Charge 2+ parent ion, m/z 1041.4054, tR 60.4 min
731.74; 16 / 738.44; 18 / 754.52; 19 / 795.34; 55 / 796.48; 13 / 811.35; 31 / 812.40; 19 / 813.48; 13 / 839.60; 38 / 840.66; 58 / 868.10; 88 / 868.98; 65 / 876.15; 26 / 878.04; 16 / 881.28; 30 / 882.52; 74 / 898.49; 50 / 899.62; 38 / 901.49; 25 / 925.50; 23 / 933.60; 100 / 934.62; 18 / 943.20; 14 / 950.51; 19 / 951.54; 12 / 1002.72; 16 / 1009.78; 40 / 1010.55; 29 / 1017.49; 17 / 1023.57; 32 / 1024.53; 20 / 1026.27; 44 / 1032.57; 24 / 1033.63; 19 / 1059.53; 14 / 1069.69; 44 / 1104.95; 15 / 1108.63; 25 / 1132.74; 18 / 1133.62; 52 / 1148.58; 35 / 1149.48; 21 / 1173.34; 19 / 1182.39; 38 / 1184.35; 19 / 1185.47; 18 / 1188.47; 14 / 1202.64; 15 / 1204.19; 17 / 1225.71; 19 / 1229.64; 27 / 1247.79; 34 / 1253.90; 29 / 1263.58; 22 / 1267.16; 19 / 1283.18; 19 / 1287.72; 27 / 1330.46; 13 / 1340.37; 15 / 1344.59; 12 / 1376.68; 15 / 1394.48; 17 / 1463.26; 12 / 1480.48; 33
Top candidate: SEMGPWM[Oxidation]DSYSGPYGDMR (prob. 0.90); SEMGPWMDSYSGPYGDM[Oxidation]R (prob. 0.05)
The peaks do not settle the modification site.
Modified residues: oxidation on M7; Chemical formula: C88H124N22O31S3; Calculated mass: 2080.7965 Da; Precursor error: -0.1 ppm; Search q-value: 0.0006; Source protein: Androgen receptor (AR, P10275); Location: 522-539; Observed mass: 2080.796 Da; Stretches of unproven order: S1-E2, P5-M7, S9-Y10, P13-R18
What each peak is (first sequence):
731.74; 16 (n/a) / 738.44; 18 (y6) / 754.52; 19 (n/a) / 795.34; 55 (y7) / 796.48; 13 (y7 isotope) / 811.35; 31 (n/a) / 812.40; 19 (n/a) / 813.48; 13 (n/a) / 839.60; 38 (y14++) / 840.66; 58 (n/a) / 868.10; 88 (y15++) / 868.98; 65 (n/a) / 876.15; 26 (n/a) / 878.04; 16 (n/a) / 881.28; 30 (n/a) / 882.52; 74 (y8) / 898.49; 50 (n/a) / 899.62; 38 (n/a) / 901.49; 25 (n/a) / 925.50; 23 (n/a) / 933.60; 100 (y16++) / 934.62; 18 (n/a) / 943.20; 14 (n/a) / 950.51; 19 (b8) / 951.54; 12 (b8 isotope) / 1002.72; 16 (n/a) / 1009.78; 40 (n/a) / 1010.55; 29 (n/a) / 1017.49; 17 (n/a) / 1023.57; 32 (n/a) / 1024.53; 20 (n/a) / 1026.27; 44 (n/a) / 1032.57; 24 (p-H2O++) / 1033.63; 19 (n/a) / 1059.53; 14 (n/a) / 1069.69; 44 (n/a) / 1104.95; 15 (n/a) / 1108.63; 25 (n/a) / 1132.74; 18 (y10) / 1133.62; 52 (n/a) / 1148.58; 35 (n/a) / 1149.48; 21 (n/a) / 1173.34; 19 (n/a) / 1182.39; 38 (n/a) / 1184.35; 19 (n/a) / 1185.47; 18 (n/a) / 1188.47; 14 (n/a) / 1202.64; 15 (n/a) / 1204.19; 17 (n/a) / 1225.71; 19 (n/a) / 1229.64; 27 (y11-H2O) / 1247.79; 34 (y11) / 1253.90; 29 (n/a) / 1263.58; 22 (n/a) / 1267.16; 19 (n/a) / 1283.18; 19 (n/a) / 1287.72; 27 (b11) / 1330.46; 13 (n/a) / 1340.37; 15 (n/a) / 1344.59; 12 (b12) / 1376.68; 15 (y12-H2O) / 1394.48; 17 (n/a) / 1463.26; 12 (n/a) / 1480.48; 33 (n/a)

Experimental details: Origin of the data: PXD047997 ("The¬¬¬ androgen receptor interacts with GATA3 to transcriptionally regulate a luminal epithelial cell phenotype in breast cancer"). Species of origin: Homo sapiens. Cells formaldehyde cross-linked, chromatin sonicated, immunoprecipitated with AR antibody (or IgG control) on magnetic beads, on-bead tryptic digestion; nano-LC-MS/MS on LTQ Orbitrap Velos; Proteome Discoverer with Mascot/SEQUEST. Sample conditions: material: breast cancer cell line chromatin; extract: chromatin immunoprecipitation (RIME). The protease here was trypsin. The peptide ions were fragmented by CID; the mass spectrometer was LTQ Orbitrap Velos. Low-resolution MS/MS; allow 0.5 m/z on fragment masses.